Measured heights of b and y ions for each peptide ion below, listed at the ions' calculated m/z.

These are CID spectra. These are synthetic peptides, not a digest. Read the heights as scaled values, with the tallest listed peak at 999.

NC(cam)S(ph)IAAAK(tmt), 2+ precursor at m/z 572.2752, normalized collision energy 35
275.081 / 130 = b2
295.197 / 10 = y4(2+)
376.276 / 849 = y1
435.238 / 20 = y6(2+)
442.079 / 120 = b3
447.313 / 679 = y2
515.254 / 200 = y7(2+)
518.350 / 679 = y3
555.163 / 420 = b4
589.387 / 999 = y4
626.200 / 350 = b5
697.237 / 140 = b6
702.471 / 140 = y5
768.275 / 120 = b7
869.469 / 130 = y6

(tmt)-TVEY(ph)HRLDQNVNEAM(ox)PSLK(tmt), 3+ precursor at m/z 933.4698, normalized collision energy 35
331.218 / 30 = b1
376.276 / 160 = y1
430.286 / 50 = b2
489.360 / 60 = y2
548.263 / 70 = b6(2+)
559.329 / 110 = b3
567.805 / 10 = y8(2+)
576.392 / 50 = y3
604.805 / 70 = b7(2+)
617.339 / 10 = y9(2+)
662.318 / 999 = b8(2+)
673.445 / 679 = y4
674.361 / 170 = y10(2+)
726.348 / 140 = b9(2+)
738.390 / 20 = y11(2+)
783.369 / 130 = b10(2+)
795.903 / 30 = y12(2+)
802.359 / 70 = b4
820.480 / 130 = y5
832.903 / 250 = b11(2+)
852.445 / 50 = y13(2+)
889.925 / 270 = b12(2+)
891.517 / 240 = y6
939.417 / 20 = b5
954.446 / 360 = b13(2+)
989.965 / 360 = b14(2+)
999.025 / 40 = y15(2+)
1020.560 / 80 = y7
1063.482 / 480 = b15(2+)
1095.519 / 30 = b6
1112.009 / 30 = b16(2+)
1120.540 / 90 = y16(2+)
1134.603 / 90 = y8
1185.062 / 50 = y17(2+)
1208.603 / 20 = b7
1212.067 / 40 = b18(2+)
1233.671 / 60 = y9
1234.596 / 60 = y18(2+)
1323.630 / 130 = b8
1347.714 / 20 = y10
1475.773 / 150 = y11
1703.884 / 10 = y13

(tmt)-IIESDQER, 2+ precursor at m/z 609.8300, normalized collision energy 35
175.119 / 40 = y1
304.162 / 20 = y2
343.254 / 190 = b1
432.220 / 709 = y3
456.338 / 140 = b2
547.247 / 20 = y4
585.381 / 270 = b3
634.279 / 210 = y5
672.413 / 80 = b4
763.322 / 100 = y6
787.440 / 999 = b5
876.406 / 330 = y7
915.498 / 120 = b6
1044.541 / 200 = b7

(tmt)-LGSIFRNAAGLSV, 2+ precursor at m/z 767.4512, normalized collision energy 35
343.254 / 95 = b1
400.276 / 48 = b2
452.284 / 48 = b6(2+)
487.308 / 71 = b3
509.306 / 95 = b7(2+)
544.824 / 48 = b8(2+)
567.817 / 24 = y11(2+)
580.343 / 143 = b9(2+)
596.328 / 48 = y12(2+)
600.392 / 143 = b4
608.854 / 428 = b10(2+)
631.341 / 48 = y7
665.396 / 619 = b11(2+)
708.912 / 999 = b12(2+)
747.460 / 95 = b5
787.442 / 48 = y8
903.561 / 24 = b6
934.510 / 95 = y9
1017.604 / 24 = b7
1047.595 / 24 = y10
1088.641 / 24 = b8
1134.627 / 48 = y11
1159.678 / 24 = b9
1191.648 / 214 = y12
1216.700 / 48 = b10
1329.784 / 48 = b11